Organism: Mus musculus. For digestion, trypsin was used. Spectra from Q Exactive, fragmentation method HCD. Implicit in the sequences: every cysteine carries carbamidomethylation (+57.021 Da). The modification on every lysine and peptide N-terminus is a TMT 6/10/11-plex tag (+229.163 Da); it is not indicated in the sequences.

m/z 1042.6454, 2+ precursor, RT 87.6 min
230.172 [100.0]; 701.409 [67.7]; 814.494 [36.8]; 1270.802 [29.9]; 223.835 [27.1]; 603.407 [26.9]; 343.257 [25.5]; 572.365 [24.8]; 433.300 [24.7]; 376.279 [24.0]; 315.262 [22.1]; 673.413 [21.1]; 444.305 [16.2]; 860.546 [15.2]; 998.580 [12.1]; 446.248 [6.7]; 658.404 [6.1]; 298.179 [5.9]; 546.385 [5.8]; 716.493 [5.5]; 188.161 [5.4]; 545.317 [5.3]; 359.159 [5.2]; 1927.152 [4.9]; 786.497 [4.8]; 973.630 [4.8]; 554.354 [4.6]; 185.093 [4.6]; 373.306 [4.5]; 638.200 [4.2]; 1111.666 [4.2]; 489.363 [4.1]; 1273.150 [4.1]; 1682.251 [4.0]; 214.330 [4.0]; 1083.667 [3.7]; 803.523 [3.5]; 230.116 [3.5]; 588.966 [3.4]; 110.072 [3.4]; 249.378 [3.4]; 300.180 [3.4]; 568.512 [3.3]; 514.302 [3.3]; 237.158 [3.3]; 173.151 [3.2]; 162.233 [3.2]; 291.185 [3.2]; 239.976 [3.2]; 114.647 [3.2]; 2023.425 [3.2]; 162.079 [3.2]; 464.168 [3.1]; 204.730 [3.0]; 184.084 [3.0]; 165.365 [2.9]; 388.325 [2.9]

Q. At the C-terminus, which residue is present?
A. That is lysine (K).

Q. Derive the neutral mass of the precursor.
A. 2083.276 Da, found by subtracting 1.00728 from the m/z and multiplying the difference by 2.

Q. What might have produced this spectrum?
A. ITQELPSLLGSIGLGK, 99%

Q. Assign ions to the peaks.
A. {"376.279": "y1", "433.300": "y2", "546.385": "y3", "603.407": "y4", "716.493": "y5", "803.523": "y6", "860.546": "y7", "973.630": "y8", "1270.802": "y11", "343.257": "b1", "444.305": "b2", "572.365": "b3", "701.409": "b4", "814.494": "b5", "998.580": "b7", "1111.666": "b8", "786.497": "y6-NH3", "554.354": "b3-H2O", "315.262": "a1", "673.413": "a4", "1083.667": "a8", "185.093": "internal PS", "230.116": "internal TQ", "298.179": "internal LPS", "359.159": "internal TQE", "230.172": "whole tag"}